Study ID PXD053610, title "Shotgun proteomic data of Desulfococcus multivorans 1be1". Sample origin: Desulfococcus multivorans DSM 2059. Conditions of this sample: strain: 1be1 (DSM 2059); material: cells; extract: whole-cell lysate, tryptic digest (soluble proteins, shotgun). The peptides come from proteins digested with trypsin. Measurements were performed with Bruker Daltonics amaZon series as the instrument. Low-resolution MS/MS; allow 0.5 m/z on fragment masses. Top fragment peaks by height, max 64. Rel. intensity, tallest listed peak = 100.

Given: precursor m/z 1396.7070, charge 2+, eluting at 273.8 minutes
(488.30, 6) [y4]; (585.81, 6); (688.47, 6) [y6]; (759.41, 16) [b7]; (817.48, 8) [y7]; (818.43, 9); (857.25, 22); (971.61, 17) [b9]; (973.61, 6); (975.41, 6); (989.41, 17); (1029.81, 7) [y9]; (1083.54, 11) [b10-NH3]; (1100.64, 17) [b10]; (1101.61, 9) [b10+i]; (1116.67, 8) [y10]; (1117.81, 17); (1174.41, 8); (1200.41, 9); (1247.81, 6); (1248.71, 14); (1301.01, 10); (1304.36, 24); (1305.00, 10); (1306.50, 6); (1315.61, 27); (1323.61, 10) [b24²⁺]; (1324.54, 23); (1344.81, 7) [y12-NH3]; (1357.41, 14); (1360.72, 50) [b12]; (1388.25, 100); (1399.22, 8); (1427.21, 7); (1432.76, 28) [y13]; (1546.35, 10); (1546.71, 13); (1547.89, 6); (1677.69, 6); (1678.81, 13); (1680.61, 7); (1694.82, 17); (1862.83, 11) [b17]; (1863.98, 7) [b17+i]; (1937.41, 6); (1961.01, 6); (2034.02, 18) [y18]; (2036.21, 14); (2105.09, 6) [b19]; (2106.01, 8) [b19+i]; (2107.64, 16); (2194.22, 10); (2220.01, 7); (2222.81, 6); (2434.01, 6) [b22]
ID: ADVTKEDVIEFIANMSVLELSELVK (0.99)
Mods: none | Bonds covered: 12 of 24 | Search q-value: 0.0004 | Protein: Large ribosomal subunit protein bL12 (rplL, S7T7B5) | Organism: Desulfococcus multivorans | Neutral mass: 2791.399 Da